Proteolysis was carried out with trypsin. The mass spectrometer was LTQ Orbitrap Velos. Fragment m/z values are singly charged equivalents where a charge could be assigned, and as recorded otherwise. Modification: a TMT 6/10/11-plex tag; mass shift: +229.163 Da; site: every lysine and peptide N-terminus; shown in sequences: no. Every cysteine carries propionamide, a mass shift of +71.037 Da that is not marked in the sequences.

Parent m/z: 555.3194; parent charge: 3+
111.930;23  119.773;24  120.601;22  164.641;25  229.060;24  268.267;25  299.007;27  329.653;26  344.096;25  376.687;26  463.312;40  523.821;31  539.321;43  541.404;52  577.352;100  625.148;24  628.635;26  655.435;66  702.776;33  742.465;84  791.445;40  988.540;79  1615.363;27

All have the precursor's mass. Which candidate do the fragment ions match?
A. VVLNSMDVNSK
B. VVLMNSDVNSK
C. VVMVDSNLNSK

VVLNSMDVNSK (A).

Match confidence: 99%
Interpreted peaks: 463.312 -> y2; 577.352 -> y3; 655.435 -> b4; 742.465 -> b5; 791.445 -> y5; 988.540 -> b7